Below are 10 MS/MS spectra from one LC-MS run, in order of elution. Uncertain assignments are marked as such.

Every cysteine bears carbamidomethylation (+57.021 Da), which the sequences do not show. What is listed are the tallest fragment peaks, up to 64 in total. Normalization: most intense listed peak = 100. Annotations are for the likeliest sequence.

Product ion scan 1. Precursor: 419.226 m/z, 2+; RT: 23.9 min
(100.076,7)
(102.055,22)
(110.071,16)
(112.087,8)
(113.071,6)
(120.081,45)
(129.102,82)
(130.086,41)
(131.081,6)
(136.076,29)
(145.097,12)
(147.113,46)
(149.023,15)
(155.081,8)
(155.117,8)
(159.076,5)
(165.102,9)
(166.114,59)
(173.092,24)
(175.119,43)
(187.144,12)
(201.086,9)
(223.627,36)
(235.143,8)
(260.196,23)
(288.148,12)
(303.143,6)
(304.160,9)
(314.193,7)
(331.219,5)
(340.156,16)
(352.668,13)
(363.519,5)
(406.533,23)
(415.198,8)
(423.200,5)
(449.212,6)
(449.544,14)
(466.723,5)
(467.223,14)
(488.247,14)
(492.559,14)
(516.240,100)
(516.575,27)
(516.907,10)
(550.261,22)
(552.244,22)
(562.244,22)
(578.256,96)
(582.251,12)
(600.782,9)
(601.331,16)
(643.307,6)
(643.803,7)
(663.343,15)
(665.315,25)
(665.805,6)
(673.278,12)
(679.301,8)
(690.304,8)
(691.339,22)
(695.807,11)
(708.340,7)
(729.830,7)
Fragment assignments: 147.11 = y1 +K; 260.20 = y2 +I; 449.21 = b4; 578.26 = b5 +E; 691.34 = b6 +I; 129.10 = y1-H2O; 130.09 = y1-NH3; 550.26 = a5; 663.34 = a6; 102.06 = imm. E; 110.07 = imm. H
Best hit: VHDPEIK (40%)

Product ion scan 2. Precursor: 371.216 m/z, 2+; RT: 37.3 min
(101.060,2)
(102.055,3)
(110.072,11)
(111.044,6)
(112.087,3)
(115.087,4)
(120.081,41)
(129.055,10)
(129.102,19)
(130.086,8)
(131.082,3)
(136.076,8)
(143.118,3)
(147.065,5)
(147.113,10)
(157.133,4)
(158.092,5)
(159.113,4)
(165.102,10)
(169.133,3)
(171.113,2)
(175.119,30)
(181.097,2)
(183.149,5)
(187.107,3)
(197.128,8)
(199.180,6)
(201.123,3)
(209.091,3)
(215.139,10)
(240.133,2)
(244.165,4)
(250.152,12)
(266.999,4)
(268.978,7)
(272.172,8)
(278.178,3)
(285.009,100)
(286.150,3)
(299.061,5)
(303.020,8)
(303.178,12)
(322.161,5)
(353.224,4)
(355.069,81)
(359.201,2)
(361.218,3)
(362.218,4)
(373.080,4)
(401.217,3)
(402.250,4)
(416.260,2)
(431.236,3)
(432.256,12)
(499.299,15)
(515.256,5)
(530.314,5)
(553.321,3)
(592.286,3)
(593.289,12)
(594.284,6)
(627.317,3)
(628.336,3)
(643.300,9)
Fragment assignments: 175.12 = y1 +R; 272.17 = y2 +P; 499.30 = y5 +IGG; 250.15 = y5++; 628.34 = y6 +E; 158.09 = y1-NH3; 215.14 = a2; 102.06 = imm. E; 112.09 = imm. R-NH3
Best hit: IEIGGPR (45%)

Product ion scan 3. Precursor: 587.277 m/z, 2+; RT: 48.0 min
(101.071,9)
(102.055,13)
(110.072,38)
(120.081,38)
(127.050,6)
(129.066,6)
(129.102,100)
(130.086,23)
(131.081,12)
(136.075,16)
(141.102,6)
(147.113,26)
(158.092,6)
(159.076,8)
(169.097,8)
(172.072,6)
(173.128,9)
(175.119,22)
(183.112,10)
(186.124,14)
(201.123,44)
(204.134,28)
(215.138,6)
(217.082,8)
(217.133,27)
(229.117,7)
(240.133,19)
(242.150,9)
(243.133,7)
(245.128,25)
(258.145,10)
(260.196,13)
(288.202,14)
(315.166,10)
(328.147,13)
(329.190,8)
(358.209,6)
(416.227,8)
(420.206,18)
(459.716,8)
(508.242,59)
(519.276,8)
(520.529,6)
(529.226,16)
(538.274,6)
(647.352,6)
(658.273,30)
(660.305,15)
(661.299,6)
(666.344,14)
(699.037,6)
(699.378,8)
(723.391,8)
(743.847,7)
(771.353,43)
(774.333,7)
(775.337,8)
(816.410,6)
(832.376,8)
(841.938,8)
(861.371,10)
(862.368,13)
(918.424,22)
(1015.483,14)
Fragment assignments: no assignments
Best hit: unassigned

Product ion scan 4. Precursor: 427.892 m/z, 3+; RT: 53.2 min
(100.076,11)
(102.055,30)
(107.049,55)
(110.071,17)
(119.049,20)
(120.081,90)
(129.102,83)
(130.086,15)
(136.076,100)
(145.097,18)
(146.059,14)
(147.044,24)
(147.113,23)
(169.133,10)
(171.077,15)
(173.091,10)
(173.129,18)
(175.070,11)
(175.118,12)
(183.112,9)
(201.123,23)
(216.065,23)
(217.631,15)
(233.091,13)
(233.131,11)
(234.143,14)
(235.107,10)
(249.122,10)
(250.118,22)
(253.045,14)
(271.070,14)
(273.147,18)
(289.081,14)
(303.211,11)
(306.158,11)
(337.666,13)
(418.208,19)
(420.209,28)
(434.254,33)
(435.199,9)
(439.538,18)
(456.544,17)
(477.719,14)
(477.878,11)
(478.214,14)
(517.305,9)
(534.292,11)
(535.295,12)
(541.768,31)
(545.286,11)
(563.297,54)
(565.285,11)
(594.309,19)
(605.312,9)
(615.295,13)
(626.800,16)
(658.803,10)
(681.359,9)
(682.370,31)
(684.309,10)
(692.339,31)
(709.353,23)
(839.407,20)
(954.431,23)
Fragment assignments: 147.11 = y1 +K; 303.21 = y2 +R; 709.35 = y5 +DQY; 129.10 = y1-H2O; 130.09 = y1-NH3; 692.34 = y5-NH3; 136.08 = imm. Y
Best hit: AQM[+15.9949]LLDQYRK (30%)

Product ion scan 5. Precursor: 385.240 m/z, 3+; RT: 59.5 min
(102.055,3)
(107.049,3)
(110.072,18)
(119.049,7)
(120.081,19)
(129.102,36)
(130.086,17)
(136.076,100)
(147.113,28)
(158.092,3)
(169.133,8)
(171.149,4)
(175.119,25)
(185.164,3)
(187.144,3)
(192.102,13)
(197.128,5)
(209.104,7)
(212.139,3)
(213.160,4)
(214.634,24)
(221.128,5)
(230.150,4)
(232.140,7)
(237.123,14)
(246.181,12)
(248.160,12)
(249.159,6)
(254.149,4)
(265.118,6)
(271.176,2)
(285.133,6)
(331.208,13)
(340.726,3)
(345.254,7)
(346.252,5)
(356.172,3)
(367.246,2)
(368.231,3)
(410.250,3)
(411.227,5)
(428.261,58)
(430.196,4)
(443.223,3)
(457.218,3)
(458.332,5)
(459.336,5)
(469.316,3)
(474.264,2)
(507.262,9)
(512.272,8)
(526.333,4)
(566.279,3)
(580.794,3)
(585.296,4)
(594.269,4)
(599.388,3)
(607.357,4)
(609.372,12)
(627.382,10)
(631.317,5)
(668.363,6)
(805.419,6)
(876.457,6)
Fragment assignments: no assignments
Best hit: unknown
Some peaks fit a peptide that may have been co-isolated: IYTFHAHGVTYTK (4+), giving 147.11 = y1; 248.16 = y2; 411.23 = y3; 512.27 = y4; 668.36 = y6; 805.42 = y7; 876.46 = y8

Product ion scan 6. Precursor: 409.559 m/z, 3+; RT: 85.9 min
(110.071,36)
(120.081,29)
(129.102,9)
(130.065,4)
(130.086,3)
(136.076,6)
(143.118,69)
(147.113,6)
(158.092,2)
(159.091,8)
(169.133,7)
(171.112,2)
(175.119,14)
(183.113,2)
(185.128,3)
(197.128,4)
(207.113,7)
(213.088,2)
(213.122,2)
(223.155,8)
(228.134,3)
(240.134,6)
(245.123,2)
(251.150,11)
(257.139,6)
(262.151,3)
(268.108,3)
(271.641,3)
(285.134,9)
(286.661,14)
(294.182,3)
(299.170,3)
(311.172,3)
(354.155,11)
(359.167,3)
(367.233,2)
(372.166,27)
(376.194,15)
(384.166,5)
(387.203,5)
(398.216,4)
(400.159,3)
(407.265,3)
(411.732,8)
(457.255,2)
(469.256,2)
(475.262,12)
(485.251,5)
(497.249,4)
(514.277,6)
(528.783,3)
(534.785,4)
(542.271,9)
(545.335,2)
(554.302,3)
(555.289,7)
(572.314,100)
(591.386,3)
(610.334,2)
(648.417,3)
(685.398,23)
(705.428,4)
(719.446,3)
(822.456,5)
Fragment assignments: no assignments
Best hit: unassigned

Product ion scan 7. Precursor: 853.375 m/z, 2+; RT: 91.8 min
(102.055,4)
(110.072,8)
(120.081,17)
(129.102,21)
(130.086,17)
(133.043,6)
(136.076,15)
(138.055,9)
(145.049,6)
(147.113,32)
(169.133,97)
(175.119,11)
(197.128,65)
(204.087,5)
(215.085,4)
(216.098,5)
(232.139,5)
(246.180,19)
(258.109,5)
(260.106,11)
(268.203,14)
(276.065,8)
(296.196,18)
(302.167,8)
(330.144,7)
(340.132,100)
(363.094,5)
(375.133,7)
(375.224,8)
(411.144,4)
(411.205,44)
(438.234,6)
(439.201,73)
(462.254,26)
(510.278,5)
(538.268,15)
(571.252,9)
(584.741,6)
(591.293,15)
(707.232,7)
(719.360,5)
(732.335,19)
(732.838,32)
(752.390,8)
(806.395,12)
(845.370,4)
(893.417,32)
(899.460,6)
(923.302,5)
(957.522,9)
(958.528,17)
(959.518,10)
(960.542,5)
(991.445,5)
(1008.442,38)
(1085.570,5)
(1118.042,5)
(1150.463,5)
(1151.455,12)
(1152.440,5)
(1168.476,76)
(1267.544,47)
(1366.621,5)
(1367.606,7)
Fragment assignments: no assignments
Best hit: none found

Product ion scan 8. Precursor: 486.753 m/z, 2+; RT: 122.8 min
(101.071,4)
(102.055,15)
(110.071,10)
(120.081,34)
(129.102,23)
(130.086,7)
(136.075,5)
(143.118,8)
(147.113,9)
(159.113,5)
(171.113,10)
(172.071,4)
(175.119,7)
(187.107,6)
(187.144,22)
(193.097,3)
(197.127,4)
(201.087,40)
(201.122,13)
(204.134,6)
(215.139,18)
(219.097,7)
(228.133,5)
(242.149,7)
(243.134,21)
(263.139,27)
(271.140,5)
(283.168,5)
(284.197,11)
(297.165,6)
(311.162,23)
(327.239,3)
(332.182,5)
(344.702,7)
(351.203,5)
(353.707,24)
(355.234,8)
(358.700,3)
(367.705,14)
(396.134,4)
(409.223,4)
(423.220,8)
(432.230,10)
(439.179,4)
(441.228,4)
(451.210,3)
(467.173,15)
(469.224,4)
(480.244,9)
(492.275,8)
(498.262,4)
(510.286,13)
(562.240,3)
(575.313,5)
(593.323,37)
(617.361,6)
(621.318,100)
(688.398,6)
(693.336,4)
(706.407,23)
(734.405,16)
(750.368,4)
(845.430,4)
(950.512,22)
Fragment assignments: no assignments
Best hit: none found

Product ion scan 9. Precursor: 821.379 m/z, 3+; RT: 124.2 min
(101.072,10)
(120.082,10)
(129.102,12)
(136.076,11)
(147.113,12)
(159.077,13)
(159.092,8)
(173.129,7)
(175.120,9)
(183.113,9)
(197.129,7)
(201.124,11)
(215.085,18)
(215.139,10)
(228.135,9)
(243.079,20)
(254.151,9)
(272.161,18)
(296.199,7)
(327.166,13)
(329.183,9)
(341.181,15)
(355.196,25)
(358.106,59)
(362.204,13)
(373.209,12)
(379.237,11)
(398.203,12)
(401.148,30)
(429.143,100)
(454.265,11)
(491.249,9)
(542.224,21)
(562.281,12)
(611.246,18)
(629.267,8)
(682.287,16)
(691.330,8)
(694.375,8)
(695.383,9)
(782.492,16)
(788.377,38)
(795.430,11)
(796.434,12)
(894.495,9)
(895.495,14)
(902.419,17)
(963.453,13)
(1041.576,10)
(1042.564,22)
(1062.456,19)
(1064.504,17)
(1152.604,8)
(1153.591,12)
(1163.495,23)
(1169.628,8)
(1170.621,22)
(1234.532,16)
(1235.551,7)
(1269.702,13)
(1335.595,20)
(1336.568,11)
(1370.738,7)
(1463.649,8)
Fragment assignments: no assignments
Best hit: no peptide assigned
Some peaks fit a peptide that may have been co-isolated: SALTVQFVTGTFIEK (2+), giving 147.11 = y1; 159.08 = b2; 272.16 = b3; 373.21 = b4; 694.38 = y6; 795.43 = y7; 894.50 = y8; 1169.63 = y10

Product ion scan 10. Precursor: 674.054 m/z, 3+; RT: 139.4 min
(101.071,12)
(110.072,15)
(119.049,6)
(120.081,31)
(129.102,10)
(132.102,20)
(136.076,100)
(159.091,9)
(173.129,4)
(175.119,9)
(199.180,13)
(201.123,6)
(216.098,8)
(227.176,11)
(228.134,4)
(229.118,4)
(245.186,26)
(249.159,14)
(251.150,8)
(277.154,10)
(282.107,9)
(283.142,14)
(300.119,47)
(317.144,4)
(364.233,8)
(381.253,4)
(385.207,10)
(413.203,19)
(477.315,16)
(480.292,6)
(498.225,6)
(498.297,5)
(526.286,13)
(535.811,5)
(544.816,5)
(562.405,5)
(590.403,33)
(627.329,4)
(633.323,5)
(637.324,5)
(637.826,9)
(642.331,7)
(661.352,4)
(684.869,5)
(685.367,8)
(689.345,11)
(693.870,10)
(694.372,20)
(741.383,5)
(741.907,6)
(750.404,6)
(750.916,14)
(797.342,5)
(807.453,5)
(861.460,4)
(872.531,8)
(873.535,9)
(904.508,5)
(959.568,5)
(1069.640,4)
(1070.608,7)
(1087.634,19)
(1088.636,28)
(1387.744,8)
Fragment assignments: no assignments
Best hit: no confident match

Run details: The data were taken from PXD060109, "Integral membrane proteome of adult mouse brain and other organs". The origin of the sample is Mus musculus. Label-free quantitative proteomics of integral membrane fractions from brain and other organs of adult wild-type mice, used to compare the abundance of calcium transport systems (PMCA, NCX, SERCA) across tissues. There is one run per tissue. Recorded for this sample: genotype: wild type; material: spleen; extract: integral membrane fraction (carbonate-extracted); time: adult. Enzymatic digestion was performed using trypsin.